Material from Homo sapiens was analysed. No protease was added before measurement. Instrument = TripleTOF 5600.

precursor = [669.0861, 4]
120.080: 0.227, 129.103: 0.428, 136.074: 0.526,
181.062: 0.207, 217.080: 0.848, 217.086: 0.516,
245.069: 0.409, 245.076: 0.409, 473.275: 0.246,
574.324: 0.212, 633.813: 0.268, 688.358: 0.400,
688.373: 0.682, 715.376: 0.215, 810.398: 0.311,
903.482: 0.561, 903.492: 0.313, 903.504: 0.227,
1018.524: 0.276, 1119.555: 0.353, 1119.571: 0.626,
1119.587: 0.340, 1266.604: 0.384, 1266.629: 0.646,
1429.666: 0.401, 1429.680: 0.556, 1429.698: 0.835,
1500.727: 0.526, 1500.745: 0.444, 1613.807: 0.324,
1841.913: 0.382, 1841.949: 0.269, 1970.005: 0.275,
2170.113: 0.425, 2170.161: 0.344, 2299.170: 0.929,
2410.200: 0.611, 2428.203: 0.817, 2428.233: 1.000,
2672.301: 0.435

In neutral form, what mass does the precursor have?
The expression (m/z − 1.00728) × 4 evaluates to 2672.315 Da.

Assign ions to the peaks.
473.28 is y4, 574.32 is y5 +T, 688.37 is y6 +N, 903.50 is y8 +SK, 1018.52 is y9 +D, 1119.57 is y10 +T, 1266.63 is y11 +F, 633.81 is y11^2+, 1429.70 is y12 +Y, 1500.75 is y13 +A, 1613.81 is y14 +L, 810.40 is y21^3+, 245.08 is b2 +DE, 217.08 is a2, 120.08 is immonium F, 136.07 is immonium Y

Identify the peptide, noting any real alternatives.
DEEESLKTQLAYFTDSKNTGRQL, probability 0.99